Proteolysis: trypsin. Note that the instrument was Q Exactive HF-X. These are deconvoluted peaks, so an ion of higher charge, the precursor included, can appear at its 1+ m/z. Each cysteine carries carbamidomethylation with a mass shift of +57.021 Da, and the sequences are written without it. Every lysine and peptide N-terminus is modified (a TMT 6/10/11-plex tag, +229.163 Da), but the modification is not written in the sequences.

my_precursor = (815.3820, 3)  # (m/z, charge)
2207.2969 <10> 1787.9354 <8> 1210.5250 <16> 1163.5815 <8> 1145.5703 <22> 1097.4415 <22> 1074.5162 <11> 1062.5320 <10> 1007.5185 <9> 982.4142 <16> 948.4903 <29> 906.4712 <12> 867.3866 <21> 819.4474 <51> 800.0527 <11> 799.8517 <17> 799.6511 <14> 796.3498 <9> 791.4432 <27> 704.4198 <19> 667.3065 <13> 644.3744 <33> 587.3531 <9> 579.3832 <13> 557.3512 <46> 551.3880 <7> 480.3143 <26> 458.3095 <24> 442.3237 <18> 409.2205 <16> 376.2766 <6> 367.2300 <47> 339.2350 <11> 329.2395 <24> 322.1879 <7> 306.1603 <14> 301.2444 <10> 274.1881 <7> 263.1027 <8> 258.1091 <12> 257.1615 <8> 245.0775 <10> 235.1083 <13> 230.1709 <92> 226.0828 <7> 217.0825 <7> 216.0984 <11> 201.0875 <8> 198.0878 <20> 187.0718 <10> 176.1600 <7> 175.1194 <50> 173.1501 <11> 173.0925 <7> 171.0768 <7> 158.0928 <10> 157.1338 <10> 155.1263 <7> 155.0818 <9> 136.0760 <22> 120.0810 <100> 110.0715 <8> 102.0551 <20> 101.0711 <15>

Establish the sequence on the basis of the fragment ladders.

The precursor at m/z 815.3820 with charge 3+ has a neutral mass of 2443.124 Da.

The y series goes from the C-terminus, and its starting value is water plus a proton (19.018):
y1 175.1194: +156.1016 = R
y2 322.1879: +147.0685 = F
y3 409.2205: +87.0326 = S
y5 667.3065: +258.0860 = a gap consistent with E + E
y6 796.3498: +129.0433 = E
y7 867.3866: +71.0368 = A
y8 982.4142: +115.0276 = D
y9 1097.4415: +115.0273 = D
y10 1210.5250: +113.0835 = L/I
The gap from the last y ion to the whole peptide (MH+) is 1233.61, which corresponds to an unread stretch

b ions, from the N-terminus, starting at a proton (1.007):
b1 329.2395: +328.2322 = V with the terminal +229.16
b2 442.3237: +113.0842 = L/I
b3 557.3512: +115.0275 = D
b4 704.4198: +147.0686 = F
b5 819.4474: +115.0276 = D
b6 948.4903: +129.0429 = E
b7 1062.5320: +114.0417 = N
b8 1163.5815: +101.0495 = T

b 1163.5815 plus y 1210.5250 differs from the neutral mass plus two protons by 71.03 = A

These steps get as far as VLDFDENTALDDAE{258.0860}SFR, leaving the gaps open. Any L could be I.

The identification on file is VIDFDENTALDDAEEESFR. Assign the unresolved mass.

EE accounts for the 258.0860 gap (calc. 258.085).
The peptide's calculated mass is 2443.123 Da.

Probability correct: 0.99
Ions assigned: 102.0551: imm(E) | 120.0810: imm(F) | 155.0818: internal-TA-H2O | 158.0928: y1-NH3 | 173.0925: internal-TA | 175.1194: y1 | 187.0718: internal-DA | 198.0878: internal-NT-H2O | 201.0875: internal-AE | 216.0984: internal-NT | 217.0825: internal-ES | 230.1709: tag ion | 235.1083: internal-SF | 245.0775: internal-DE | 263.1027: internal-DF | 301.2444: a1 | 322.1879: y2 | 329.2395: b1 | 409.2205: y3 | 442.3237: b2 | 557.3512: b3 | 667.3065: y5 | 704.4198: b4 | 796.3498: y6 | 819.4474: b5 | 867.3866: y7 | 948.4903: b6 | 982.4142: y8 | 1062.5320: b7 | 1097.4415: y9 | 1145.5703: b8-H2O | 1163.5815: b8 | 1210.5250: y10